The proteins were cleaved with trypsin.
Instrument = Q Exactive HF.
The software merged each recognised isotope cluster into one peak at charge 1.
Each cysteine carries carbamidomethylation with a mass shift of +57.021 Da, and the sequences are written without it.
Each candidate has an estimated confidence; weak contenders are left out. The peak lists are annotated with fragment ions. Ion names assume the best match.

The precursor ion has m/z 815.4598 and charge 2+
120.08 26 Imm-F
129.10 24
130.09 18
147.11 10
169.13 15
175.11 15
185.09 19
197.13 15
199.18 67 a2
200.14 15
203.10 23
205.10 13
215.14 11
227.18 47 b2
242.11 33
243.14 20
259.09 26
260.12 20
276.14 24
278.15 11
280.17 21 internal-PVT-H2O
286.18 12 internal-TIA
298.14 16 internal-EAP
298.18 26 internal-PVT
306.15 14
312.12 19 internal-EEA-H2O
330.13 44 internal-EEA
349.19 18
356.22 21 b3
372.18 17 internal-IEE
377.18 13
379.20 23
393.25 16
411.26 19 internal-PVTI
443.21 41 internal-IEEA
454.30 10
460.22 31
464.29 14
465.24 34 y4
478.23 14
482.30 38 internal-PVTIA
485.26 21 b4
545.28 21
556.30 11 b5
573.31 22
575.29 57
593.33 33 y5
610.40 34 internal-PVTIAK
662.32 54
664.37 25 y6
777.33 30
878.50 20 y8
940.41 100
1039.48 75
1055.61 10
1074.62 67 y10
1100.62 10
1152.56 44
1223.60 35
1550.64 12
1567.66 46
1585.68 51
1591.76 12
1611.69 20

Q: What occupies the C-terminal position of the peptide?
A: F, that is, phenylalanine.

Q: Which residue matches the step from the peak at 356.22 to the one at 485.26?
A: Observed 129.04, residue mass 129.04, matched to glutamate (E).

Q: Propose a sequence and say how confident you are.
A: {"IIEEAPVTIAKPTTF": 0.99}